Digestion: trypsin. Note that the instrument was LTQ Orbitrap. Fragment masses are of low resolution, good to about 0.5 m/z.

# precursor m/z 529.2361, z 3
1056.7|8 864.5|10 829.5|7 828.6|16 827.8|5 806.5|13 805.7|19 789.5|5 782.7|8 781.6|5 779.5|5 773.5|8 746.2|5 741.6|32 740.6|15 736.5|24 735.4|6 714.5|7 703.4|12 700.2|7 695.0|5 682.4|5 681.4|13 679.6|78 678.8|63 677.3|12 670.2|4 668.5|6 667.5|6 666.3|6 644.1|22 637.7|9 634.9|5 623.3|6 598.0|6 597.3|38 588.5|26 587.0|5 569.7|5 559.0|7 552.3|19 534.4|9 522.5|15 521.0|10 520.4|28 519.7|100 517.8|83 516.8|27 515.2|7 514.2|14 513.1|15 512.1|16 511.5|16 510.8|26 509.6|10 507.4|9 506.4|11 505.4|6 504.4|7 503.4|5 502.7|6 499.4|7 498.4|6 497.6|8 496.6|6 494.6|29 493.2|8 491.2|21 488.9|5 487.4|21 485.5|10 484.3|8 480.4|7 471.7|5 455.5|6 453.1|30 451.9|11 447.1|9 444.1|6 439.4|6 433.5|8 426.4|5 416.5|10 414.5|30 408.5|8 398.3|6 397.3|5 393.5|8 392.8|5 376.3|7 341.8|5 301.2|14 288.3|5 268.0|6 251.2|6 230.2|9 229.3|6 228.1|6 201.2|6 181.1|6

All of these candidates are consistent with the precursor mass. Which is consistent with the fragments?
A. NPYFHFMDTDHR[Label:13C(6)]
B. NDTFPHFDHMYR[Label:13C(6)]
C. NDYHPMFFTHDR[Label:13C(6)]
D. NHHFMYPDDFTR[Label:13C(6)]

Candidate C, NDYHPMFFTHDR[Label:13C(6)].

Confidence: 99%
Ion assignments: 519.7 -> y8-H2O^2, 517.8 -> b8-H2O^2, 678.8 -> y10^2, 597.3 -> y9^2, 414.5 -> y6^2, 453.1 -> b7^2 or y10^3, 588.5 -> y9-H2O^2, 736.5 -> y11^2, 828.6 -> y6, 512.1 -> b4-H2O, 681.4 -> y5, 703.4 -> b11^2, 230.2 -> b2, 534.4 -> y4, 480.4 -> y7^2, 829.5 -> y6 iso1, 181.1 -> y1, 682.4 -> y5 iso1